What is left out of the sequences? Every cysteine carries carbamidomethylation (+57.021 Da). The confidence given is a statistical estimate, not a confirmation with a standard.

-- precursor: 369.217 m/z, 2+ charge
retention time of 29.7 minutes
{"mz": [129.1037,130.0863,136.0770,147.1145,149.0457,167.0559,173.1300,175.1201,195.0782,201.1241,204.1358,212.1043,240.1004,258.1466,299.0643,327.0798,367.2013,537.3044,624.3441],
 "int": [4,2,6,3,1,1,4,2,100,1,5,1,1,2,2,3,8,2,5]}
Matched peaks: {"y1 +K": 147.1145, "y2 +G": 204.1358, "y3 +Y": 367.2013, "y5 +GI": 537.3044, "y6 +S": 624.3441, "b2 +IS": 201.1241, "b3 +G": 258.1466, "y1-H2O": 129.1037, "y1-NH3": 130.0863, "a2": 173.1300, "Imm-Y": 136.0770}
Match: ISGIYGK (prob. 99%)
Molecular formula: C34H56N8O10 | Theoretical neutral mass: 736.4119 Da | Matched intensity: 28% | Cleavages seen: 6 of 6 | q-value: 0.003 | Specificity: one end was not made by the enzyme | Order not shown by the fragments: none

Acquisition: Cleaved with trypsin. Fragmentation: HCD; instrument: Orbitrap Fusion Lumos.